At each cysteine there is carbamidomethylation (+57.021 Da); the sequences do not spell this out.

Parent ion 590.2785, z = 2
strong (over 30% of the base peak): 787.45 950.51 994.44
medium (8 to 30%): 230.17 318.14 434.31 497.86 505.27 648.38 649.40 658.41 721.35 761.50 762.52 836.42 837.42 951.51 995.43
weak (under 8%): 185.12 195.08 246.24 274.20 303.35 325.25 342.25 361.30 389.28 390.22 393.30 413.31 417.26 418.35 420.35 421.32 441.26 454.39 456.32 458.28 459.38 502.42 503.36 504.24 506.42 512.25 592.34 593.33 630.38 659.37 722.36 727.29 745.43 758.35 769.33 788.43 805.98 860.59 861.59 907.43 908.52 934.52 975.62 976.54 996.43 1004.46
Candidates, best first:
* TQYEAPEDVK (high)
* AISADESAMQR via the M+1 peak (very low)
Another sequence also explains some of the peaks.
Modified residues: none
Formula: C51H78N12O20
Monoisotopic mass: 1178.5455 Da
Share of listed intensity explained: 40%
Organism: Bdellovibrio bacteriovorus
Peak annotations (best match):
y8	950.51
y7	787.45
y6	658.41
y8 isotope	951.51
b2	230.17
b4-NH3	505.27
y6 isotope	659.37
b3	393.30
y2	246.24
b4-NH3 isotope	506.42
b8	934.52
y7 isotope	788.43
y7-H2O	769.33
b4-H2O	504.24
b5	593.33
y3	361.30

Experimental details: Recorded for this sample: organism: Bdellovibrio bacteriovorus; material: cells; extract: sucrose gradient top fraction (soluble cytosolic proteins); method: LTQ Orbitrap Velos, CID, 120 min stepped gradient. Peptides were generated by digestion with trypsin. Fragmentation by CID. Fragment m/z values are accurate only to about 0.5.